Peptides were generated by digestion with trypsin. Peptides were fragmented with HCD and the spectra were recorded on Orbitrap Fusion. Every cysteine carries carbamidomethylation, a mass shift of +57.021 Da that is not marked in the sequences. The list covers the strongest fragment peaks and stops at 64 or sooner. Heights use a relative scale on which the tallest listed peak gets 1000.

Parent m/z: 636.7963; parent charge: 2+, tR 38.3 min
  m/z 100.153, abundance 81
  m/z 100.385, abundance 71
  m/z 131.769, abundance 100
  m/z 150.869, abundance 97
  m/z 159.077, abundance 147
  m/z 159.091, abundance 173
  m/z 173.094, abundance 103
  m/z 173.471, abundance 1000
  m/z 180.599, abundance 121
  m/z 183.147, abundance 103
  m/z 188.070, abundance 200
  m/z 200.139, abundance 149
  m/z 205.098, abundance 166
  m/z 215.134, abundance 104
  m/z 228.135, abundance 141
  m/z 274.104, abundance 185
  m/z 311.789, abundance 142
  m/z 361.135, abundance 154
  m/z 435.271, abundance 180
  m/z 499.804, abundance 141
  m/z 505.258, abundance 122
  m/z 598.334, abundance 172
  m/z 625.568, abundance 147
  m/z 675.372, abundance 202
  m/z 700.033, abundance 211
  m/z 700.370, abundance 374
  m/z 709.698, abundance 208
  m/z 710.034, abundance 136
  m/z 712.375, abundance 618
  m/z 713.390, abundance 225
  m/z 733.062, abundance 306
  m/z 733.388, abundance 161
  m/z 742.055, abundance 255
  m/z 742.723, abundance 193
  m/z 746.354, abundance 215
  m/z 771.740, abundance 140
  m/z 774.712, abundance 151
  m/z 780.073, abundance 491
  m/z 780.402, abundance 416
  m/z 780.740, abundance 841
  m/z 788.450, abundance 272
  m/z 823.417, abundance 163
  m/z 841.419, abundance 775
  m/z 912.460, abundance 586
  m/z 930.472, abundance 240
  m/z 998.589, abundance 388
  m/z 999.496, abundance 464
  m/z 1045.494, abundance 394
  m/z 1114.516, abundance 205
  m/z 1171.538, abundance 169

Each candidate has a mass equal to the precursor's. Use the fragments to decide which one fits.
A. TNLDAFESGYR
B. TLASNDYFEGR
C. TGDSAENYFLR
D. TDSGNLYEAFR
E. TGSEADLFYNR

C, peptide TGDSAENYFLR.

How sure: very strong
Peak assignments: 841.419 [y6+] | 712.375 [y5+] | 912.460 [y7+] | 999.496 [y8+] | 1114.516 [y9+] | 274.104 [b3+] | 435.271 [y3+] | 598.334 [y4+] | 1171.538 [y10+] | 823.417 [y6-H2O+] | 361.135 [b4+] | 159.077 [b2+]